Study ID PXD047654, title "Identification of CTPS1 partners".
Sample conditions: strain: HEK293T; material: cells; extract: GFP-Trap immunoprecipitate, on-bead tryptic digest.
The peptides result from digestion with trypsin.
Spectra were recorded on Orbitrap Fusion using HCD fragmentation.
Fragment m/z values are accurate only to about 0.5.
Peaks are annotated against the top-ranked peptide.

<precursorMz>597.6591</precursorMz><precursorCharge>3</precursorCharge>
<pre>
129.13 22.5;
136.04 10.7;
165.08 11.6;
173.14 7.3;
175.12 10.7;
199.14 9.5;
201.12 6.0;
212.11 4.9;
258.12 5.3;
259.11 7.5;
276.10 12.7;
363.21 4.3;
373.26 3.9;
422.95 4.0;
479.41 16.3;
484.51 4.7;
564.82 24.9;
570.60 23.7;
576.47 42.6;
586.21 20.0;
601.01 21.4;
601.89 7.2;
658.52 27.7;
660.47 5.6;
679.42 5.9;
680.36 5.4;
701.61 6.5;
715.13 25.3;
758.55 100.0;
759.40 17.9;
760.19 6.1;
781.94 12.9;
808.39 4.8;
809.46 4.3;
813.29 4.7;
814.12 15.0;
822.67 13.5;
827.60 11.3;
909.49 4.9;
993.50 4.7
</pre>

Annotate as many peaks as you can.
175.12 [y1]; 373.26 [y6²⁺]; 422.95 [y7²⁺]; 479.41 [y8²⁺]; 601.01 [y10²⁺]; 658.52 [y11²⁺]; 715.13 [y12²⁺]; 758.55 [y13²⁺]; 822.67 [y14²⁺]; 276.10 [b2]; 363.21 [b3]; 258.12 [b2-H2O]; 259.11 [b2-NH3]

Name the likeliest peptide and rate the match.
{"M(+15.99)QSLDKDIVALMVRR": 0.99}

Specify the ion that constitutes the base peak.
m/z 758.55 = y13²⁺; the last 13 residues (SLDKDIVALMVRR), charge 2+.

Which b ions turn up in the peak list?
b2 and b3.

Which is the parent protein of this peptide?
DNA topoisomerase 2-alpha (TOP2A, P11388), residues 228 to 242.